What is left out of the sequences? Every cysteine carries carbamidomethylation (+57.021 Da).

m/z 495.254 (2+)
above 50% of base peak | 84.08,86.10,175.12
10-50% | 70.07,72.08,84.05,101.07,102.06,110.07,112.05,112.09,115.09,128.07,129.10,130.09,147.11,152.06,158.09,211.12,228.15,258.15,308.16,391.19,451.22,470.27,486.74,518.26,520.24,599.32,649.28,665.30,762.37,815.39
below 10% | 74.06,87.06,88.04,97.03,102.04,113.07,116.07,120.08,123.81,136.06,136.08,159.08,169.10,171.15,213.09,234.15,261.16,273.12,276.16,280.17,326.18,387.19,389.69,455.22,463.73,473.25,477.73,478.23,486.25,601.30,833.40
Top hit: ARLEETDR
Probability: 99%
Formula: C39H68N14O16; Intensity explained: 45%; Cleavages seen: 5 of 7; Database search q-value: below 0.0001; From protein: Glutamine--tRNA ligase (QARS1, P47897); Position in protein: 194-201; Neutral mass: 988.493 Da
Annotation: y1 175.12, L/I immonium 86.10, b2-NH3 211.12, b7 815.39, R-NH3 immonium 112.09, y6 762.37, E immonium 102.06, E-H2O immonium 84.05, y3 391.19, b5 599.32, prec-NH3++ 486.74, y1-NH3 158.09, y4 520.24, y5 649.28, y7-NH3++ 451.22, b4 470.27, b2 228.15, prec-H2O++ 486.25, T immonium 74.06, y2-NH3 273.12, D immonium 88.04

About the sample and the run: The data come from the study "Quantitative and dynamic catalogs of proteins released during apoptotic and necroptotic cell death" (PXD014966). Species: Homo sapiens. Protease used: trypsin. The method of fragmentation was HCD.